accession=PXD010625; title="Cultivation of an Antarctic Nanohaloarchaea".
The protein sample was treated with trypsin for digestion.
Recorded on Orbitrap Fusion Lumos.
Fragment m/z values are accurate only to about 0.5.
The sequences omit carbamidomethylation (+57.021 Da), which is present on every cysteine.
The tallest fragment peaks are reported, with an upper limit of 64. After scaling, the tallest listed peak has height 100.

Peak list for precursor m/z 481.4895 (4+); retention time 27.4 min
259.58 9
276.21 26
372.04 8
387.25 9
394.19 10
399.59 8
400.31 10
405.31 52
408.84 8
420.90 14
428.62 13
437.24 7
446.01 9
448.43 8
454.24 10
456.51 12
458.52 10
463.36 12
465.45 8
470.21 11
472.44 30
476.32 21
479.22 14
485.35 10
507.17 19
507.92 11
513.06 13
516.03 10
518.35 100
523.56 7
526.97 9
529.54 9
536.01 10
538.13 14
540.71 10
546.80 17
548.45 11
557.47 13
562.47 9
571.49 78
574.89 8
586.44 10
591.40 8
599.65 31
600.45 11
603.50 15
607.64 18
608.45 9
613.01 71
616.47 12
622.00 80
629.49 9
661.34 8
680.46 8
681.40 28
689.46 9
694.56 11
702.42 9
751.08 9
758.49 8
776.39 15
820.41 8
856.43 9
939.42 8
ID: TAIHDFRGDQTYLETR
Match probability: 99%
Formula: C83H127N25O28
Theoretical neutral mass: 1921.9282 Da
Precursor mass error: +0.3 ppm
Explained intensity: 43%
Bond coverage: 5 of 15
Ion assignments: 276.21 is y2; 387.25 is y3-H2O; 405.31 is y3; 518.35 is y4; 562.47 is b10-H2O++; 571.49 is b10++; 613.01 is b11-H2O++; 622.00 is b11++; 681.40 is y5; 751.08 is y12++ or b13-H2O++